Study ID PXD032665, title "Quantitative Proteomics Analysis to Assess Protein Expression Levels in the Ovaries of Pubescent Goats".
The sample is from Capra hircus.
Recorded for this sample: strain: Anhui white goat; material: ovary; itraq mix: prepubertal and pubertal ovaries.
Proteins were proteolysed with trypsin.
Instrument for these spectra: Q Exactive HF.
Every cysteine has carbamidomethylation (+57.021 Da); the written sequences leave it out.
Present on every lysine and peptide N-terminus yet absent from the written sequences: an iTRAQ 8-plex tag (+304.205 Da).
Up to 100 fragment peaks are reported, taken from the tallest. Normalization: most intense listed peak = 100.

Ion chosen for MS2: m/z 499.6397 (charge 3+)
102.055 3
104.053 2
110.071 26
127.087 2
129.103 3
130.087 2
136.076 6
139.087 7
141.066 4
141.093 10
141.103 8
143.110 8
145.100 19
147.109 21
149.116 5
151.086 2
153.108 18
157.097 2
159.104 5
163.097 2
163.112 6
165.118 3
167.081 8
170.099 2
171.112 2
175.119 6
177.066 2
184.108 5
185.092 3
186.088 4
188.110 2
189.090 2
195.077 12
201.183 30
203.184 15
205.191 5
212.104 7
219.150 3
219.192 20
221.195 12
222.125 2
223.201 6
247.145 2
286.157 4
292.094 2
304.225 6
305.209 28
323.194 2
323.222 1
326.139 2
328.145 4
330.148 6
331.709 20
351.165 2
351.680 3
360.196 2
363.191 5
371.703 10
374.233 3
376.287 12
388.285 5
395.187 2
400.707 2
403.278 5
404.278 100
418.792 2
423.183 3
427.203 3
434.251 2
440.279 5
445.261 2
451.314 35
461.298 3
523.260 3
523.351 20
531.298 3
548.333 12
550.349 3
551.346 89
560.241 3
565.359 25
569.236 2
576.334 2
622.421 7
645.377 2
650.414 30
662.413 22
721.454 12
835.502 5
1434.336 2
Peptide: VFVANPNK [0.99]
Chemical formula: C55[13C]14H113N17[15N]2O17 | Calculated mass: 1495.8972 Da | Mass error: +0.0 ppm | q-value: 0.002 | Precursor neutral mass: 1495.897 Da | Order not fixed by the main ion series: none
Fragment ions:
m/z 451.314: y1
m/z 565.359: y2
m/z 662.413: y3
m/z 331.709: y3^2
m/z 404.278: b1
m/z 551.346: b2
m/z 650.414: b3
m/z 721.454: b4
m/z 835.502: b5
m/z 548.333: y2-NH3
m/z 645.377: y3-NH3
m/z 323.194: y3-NH3^2
m/z 376.287: a1
m/z 523.351: a2
m/z 622.421: a3
m/z 171.112: VA internal
m/z 186.088: AN internal
m/z 219.150: FV-CO internal
m/z 247.145: FV internal
m/z 305.209: intact tag